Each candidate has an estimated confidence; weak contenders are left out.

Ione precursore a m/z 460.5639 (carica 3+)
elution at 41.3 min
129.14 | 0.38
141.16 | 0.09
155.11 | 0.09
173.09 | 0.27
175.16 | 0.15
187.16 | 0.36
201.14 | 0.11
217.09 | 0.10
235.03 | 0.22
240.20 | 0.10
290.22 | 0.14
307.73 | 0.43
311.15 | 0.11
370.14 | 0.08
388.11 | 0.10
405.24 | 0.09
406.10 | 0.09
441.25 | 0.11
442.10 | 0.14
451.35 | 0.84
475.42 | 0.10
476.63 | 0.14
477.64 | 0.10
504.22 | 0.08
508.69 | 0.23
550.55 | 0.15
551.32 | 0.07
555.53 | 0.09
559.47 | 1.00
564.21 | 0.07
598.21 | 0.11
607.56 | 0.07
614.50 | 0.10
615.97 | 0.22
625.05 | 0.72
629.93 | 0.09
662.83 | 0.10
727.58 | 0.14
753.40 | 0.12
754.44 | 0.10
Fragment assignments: y1+ +R at 175.16; y5+ at 614.50; y5++ at 307.73; y8++ +ATD at 451.35; y10++ +TD at 559.47; y11++ +M at 625.05
Potential peptides:
1. MMTDATDALVRR (confident, 99%)
Modified residues: none | Monoisotopic mass: 1378.6697 Da | Precursor mass error: +0.1 ppm | Intensity explained: 42% | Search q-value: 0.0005 | Protein: Phosphate-specific transport system accessory protein PhoU (phoU, A0A1S1P8I1) | Species: Methylorubrum extorquens | Residues the ladder does not order: T3-D4, A5-D7, A8-R11

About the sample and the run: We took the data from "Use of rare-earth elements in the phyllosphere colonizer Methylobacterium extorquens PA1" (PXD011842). Species sampled: Methylorubrum extorquens PA1. Experimental condition: strain: PA1; material: bacterial cells; setting: in planta (Arabidopsis thaliana phyllosphere). Cleavage enzyme: trypsin. The measurements used Orbitrap Fusion as the mass spectrometer and HCD for fragmentation. Low-resolution MS/MS; allow 0.5 m/z on fragment masses.